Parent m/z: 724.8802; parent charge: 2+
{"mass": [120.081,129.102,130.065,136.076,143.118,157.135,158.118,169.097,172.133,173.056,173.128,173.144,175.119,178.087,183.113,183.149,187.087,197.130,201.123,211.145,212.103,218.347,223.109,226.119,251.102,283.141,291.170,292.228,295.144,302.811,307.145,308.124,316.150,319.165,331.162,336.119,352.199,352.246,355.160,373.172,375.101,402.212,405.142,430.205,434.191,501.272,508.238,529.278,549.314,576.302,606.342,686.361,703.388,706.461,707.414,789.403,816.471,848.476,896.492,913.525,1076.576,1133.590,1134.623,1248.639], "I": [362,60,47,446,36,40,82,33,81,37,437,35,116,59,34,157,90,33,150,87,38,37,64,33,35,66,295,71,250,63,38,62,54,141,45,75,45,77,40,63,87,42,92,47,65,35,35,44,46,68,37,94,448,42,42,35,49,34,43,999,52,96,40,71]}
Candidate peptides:
#1 SIN(deam)GYPLPGGAFVR 99%
Elemental formula: C67H101N17O19
Mass error: -0.1 ppm
Share of listed intensity explained: 61%
Residues the ladder does not order: S1-I2, G10-V13
Peak annotations: {"y1": 175.119, "y5": 549.314, "y6": 606.342, "y7": 703.388, "y7(2+)": 352.199, "y8": 816.471, "y9": 913.525, "y12": 1248.639, "b2": 201.123, "b3": 316.150, "b4": 373.172, "y7-17": 686.361, "y9-17": 896.492, "b2-18": 183.113, "b4-18": 355.160, "a2": 173.128, "int(N(deam)G)": 173.056, "int(PL-28)": 183.149, "int(PL)": 211.145, "int(PGG)": 212.103, "int(PGGA)": 283.141, "int(N(deam)GY)": 336.119, "int(PGGAFV)": 529.278, "imm. F": 120.081, "imm. Y": 136.076}

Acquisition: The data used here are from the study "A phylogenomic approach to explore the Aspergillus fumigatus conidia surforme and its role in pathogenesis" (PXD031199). Sample conditions: material: conidial surface peptides (trypsin shaving); medium: potato dextrose agar. The enzyme used for digestion was trypsin. The mass spectrometer was Q Exactive HF.